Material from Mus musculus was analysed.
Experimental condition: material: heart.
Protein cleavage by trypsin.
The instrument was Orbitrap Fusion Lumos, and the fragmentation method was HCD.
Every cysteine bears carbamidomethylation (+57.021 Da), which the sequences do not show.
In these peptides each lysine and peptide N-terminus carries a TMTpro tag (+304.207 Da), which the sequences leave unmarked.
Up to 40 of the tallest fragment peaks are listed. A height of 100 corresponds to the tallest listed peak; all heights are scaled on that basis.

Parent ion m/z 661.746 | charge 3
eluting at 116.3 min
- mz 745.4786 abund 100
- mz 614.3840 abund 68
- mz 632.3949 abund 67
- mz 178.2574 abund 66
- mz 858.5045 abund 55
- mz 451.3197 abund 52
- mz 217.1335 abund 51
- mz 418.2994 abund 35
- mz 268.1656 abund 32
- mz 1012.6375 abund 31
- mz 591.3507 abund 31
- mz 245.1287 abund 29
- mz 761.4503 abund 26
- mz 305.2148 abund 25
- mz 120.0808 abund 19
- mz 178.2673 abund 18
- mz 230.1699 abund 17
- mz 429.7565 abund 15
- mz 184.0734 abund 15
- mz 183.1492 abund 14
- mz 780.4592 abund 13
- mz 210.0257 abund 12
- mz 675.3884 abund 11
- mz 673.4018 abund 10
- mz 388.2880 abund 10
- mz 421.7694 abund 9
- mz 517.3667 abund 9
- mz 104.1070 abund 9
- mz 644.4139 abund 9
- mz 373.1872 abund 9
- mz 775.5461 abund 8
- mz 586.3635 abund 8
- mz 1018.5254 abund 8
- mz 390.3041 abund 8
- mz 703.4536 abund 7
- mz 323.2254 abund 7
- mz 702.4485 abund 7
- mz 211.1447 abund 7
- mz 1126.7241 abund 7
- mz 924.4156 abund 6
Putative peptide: LVDLPLGLPFYK (confident)
Modifications: only the fixed ones
Elemental formula: C85[13C]14H157N15[15N]4O22
Bond coverage: 9 of 11
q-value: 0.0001
Residues the ladder does not order: P5-G7
Fragment assignments:
| m/z | ion |
|---|---|
| 120.0808 | imm. F |
| 183.1492 | internal LP-CO |
| 211.1447 | internal LP |
| 217.1335 | internal PF-CO |
| 245.1287 | internal PF |
| 268.1656 | internal PLG |
| 305.2148 | whole tag |
| 390.3041 | a1 |
| 418.2994 | b1 |
| 429.7565 | y4 2+ |
| 451.3197 | y1 |
| 517.3667 | b2 |
| 614.3840 | y2 |
| 632.3949 | b3 |
| 745.4786 | b4 |
| 761.4503 | y3 |
| 858.5045 | y4 |
| 1012.6375 | b7 |